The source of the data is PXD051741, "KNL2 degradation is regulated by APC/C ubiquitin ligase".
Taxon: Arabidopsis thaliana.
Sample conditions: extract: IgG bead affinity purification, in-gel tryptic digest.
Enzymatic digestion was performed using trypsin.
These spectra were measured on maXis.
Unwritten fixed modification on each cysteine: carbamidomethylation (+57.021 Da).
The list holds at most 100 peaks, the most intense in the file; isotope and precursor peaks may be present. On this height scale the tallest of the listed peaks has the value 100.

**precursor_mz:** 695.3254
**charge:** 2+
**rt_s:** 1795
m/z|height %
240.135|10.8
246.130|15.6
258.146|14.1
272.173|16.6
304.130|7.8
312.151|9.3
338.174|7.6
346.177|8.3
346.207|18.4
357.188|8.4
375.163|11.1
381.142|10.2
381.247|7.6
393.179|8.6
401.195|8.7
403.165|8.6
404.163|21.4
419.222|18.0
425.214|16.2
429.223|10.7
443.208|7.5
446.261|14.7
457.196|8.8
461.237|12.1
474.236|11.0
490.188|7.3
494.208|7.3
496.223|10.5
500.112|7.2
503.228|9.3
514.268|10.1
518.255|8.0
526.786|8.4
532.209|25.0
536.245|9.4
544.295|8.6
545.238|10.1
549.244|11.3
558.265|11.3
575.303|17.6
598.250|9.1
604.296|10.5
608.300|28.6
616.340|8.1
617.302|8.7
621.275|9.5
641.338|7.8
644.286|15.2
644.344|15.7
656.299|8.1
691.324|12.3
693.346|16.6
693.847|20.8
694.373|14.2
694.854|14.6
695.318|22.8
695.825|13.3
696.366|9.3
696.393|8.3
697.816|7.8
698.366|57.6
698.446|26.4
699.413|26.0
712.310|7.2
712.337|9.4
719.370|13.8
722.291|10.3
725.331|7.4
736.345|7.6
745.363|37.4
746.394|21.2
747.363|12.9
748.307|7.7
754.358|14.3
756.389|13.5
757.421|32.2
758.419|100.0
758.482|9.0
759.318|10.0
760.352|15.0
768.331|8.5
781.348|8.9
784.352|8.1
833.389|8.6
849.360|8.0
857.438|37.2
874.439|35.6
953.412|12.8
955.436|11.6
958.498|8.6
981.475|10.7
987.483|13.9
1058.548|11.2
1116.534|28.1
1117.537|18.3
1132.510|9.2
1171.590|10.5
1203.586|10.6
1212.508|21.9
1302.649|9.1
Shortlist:
  LCEELHFDAQK | very strong
Elemental formula: C60H92N16O20S; Calculated monoisotopic mass: 1388.6395 Da; Precursor error: -2.3 ppm; Bond coverage: 7 of 10; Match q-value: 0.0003; Residues whose order the peaks leave open: L1-C2, A9-K11
Fragment ions: 246.130 = a2, 258.146 = y2-NH3, 346.207 = y3, 375.163 = a3, 403.165 = b3, 461.237 = y4, 532.209 = b4, 549.244 = b9-H2O^2, 608.300 = y5, 745.363 = y6, 987.483 = y8, 1116.534 = y9, 1117.537 = y9 isotope